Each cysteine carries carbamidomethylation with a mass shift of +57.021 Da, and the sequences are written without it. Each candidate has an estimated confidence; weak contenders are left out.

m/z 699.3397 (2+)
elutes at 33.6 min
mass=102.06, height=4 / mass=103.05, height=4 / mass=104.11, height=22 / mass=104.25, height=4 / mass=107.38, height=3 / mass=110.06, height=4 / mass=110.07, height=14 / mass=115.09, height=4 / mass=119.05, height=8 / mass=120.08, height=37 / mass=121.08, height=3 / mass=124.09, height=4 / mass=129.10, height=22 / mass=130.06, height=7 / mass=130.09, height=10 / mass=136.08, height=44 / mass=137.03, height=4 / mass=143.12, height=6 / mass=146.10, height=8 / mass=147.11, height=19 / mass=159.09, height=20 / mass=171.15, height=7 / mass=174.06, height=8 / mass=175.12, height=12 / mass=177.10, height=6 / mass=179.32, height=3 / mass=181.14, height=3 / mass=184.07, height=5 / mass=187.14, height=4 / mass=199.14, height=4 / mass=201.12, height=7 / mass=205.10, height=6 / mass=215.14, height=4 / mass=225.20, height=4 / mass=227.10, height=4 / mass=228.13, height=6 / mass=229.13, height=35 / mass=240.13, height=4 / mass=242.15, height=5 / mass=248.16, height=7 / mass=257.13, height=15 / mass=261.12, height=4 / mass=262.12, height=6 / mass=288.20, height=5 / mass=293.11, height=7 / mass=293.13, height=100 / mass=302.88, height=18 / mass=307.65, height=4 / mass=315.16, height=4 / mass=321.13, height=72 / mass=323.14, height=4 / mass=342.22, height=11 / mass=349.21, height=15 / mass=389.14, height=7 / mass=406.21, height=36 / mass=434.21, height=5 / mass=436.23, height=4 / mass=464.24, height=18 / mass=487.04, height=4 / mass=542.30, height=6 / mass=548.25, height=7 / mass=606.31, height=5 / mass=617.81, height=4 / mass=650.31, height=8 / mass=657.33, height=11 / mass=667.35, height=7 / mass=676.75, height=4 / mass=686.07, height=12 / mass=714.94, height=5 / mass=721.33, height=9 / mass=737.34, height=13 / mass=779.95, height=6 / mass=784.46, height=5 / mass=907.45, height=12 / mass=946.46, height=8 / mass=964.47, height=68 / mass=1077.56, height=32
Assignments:
  120.08 imm F
  129.10 y1-H2O
  130.09 y1-NH3
  147.11 y1
  159.09 imm W
  174.06 b1
  201.12 LS internal
  228.13 IGG internal
  248.16 y2
  293.13 a2
  315.16 GGLS internal
  321.13 b2
  349.21 y3
  389.14 SWD internal
  406.21 a3
  434.21 b3
  464.24 y4
  548.25 b5
  650.31 y5
  737.34 y6
  907.45 y8
  946.46 y9-H2O
  964.47 y9
  1077.56 y10
Assignment: [Acetyl]-MFIGGLSWDTTK
How sure: 90%
Close rivals: n/a
Modified residues: acetylation on the N-terminus
Theoretical neutral mass: 1396.6697 Da
Bond coverage: 11 of 11
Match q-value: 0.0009
Measured neutral mass: 1396.665 Da
Residues whose order the peaks leave open: none

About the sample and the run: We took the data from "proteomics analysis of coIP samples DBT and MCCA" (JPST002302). Source species: Mus musculus. The sample: treatment: anti-MCCA antibody pull-down. Digest: trypsin. Fragmentation by HCD; spectra measured on Q Exactive.